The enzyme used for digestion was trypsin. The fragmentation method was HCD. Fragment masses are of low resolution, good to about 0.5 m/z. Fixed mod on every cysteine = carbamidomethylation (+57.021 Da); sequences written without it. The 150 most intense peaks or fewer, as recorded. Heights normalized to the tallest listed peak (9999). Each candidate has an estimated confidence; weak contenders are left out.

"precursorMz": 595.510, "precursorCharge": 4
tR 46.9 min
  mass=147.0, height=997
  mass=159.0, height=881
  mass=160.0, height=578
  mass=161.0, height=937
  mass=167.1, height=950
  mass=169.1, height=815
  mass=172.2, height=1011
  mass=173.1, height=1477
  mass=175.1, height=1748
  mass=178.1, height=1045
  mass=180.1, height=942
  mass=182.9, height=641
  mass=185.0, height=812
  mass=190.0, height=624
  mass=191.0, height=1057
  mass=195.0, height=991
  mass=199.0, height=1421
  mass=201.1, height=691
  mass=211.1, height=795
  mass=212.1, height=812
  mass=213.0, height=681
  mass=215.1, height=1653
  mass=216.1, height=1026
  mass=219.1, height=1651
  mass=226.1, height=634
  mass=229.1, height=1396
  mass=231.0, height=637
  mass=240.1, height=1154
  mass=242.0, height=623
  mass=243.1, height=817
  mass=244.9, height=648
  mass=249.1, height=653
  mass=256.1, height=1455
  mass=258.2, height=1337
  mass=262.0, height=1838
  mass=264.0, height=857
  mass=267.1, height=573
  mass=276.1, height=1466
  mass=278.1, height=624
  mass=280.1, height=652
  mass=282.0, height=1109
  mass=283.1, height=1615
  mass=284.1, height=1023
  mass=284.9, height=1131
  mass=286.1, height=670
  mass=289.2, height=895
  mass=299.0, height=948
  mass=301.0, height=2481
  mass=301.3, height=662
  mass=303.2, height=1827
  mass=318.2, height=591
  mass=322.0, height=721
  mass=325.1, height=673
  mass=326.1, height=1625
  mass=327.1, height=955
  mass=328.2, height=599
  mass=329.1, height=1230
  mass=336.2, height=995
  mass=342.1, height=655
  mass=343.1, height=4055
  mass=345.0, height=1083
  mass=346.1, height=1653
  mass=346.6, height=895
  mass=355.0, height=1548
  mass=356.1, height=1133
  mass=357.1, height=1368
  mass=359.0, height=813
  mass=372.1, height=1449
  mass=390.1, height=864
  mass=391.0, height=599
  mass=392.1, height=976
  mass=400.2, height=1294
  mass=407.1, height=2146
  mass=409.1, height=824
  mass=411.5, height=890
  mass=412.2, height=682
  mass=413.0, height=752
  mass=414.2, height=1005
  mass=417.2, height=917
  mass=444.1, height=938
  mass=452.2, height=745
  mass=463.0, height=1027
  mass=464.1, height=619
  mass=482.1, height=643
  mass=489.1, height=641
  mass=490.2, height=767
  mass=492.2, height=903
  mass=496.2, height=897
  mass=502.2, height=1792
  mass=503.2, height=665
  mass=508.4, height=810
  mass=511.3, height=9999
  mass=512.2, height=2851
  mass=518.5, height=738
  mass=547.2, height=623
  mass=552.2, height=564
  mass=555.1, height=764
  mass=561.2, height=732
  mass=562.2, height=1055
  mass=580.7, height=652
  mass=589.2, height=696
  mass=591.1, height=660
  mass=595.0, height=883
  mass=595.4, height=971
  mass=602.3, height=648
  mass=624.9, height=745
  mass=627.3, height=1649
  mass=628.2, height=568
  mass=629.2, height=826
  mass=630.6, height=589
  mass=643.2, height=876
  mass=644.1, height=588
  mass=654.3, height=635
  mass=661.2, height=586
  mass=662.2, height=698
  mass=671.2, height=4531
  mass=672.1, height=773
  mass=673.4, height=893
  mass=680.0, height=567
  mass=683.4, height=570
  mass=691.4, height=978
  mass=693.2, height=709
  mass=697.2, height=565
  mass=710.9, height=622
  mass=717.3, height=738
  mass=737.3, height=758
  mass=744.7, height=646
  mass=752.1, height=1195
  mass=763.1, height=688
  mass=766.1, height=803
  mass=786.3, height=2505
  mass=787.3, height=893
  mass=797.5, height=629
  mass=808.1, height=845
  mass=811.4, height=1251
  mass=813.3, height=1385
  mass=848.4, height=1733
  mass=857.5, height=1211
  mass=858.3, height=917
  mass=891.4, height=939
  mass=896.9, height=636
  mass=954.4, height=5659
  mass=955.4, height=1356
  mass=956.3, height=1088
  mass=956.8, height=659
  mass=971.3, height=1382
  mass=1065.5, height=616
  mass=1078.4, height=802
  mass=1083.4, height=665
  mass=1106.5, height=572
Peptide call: DGQVTCFVETCQPADCPAPAR [almost certain, 99%]
Modifications: only the fixed ones
Molecular formula: C97H151N29O35S3
Theoretical neutral mass: 2378.0090 Da
Stretches of unproven order: D1-V4, T5-C6, F7-Q12, P19-A20
Peak labels:
y5: 511.3
y9: 954.4
y6: 671.2
y3: 343.1
y5+i: 512.2
y7: 786.3
y1: 175.1
y3-17: 326.1
b3-18: 283.1
y2-17: 229.1
y9+i: 955.4
b4: 400.2
y8: 857.5
y4: 414.2
y7+i: 787.3
b6-18: 643.2
y6+i: 672.1
y6-17: 654.3
b6: 661.2